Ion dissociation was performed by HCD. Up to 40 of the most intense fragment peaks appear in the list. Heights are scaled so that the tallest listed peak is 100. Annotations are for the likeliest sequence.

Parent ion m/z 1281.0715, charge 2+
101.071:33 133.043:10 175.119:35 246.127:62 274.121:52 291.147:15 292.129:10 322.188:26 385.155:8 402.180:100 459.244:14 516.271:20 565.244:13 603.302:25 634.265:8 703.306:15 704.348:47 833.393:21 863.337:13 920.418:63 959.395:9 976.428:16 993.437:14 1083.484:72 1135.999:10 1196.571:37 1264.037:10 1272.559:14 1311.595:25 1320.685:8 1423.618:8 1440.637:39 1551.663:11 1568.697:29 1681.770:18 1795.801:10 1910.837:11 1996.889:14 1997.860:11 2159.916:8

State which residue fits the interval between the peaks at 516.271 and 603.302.
A gap of 87.031 fits serine (S), residue mass 87.032.

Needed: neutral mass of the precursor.
That works out to 2560.128 Da: (m/z − 1.00728) × 2.

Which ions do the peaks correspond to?
402.180 b3; 1083.484 y9; 920.418 y8; 246.127 a2; 274.121 b2; 704.348 y6; 1440.637 y12; 1196.571 y10; 175.119 y1; 101.071 immonium Q; 1568.697 y13; 322.188 y2; 1311.595 y11; 603.302 y5; 833.393 y7; 516.271 y4; 1681.770 y14; 976.428 b8-NH3; 459.244 y3; 1272.559 precursor-NH3++; 1996.889 y17; 993.437 b8; 565.244 b4; 863.337 b7-NH3; 1551.663 y13-NH3; 133.043 a1; 1135.999 y19-NH3++; 292.129 QY internal; 1423.618 y12-NH3; 634.265 b5-H2O; 385.155 b3-NH3

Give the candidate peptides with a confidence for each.
C[+57.0215]LQYSNNLQEDIYSETSGHFR
Confidence: 99%

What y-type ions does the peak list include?
y1, y2, y3, y4, y5, y6, y7, y8, y9, y10, y11, y12, y13, y14 and y17.

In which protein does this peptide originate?
Annexin A10 (ANXA10, Q9UJ72), residues 132 to 152.

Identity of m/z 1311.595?
The peak at m/z 1311.595 is the ion y11, which here means the last 11 residues (DIYSETSGHFR), charge 1+.

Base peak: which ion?
The ion observed at m/z 402.180 is b3. It represents the first 3 residues (CLQ), charge 1+.